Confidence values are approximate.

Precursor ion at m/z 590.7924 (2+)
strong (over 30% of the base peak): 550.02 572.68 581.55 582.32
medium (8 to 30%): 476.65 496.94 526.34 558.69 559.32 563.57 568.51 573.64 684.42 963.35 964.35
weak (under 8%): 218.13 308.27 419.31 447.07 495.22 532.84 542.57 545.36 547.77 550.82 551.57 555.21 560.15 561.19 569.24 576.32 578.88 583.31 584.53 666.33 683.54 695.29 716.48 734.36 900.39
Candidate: EM(ox)VAHLHEAK
Certainty: 0.90
Modifications: oxidation on M2
Precursor error: -0.3 ppm
Explained intensity: 30%
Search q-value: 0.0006
Precursor neutral mass: 1179.570 Da
Matched peaks: 218.13: y2; 734.36: y6; 526.34: y9(2+); 447.07: b4; 963.35: b8; 716.48: y6-18; 419.31: a4; 581.55: prec-18(2+)

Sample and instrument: Enzyme used for proteolysis: trypsin. Data were collected with CID fragmentation on LTQ Orbitrap Velos. The fragment scans are low resolution (about ±0.5 m/z).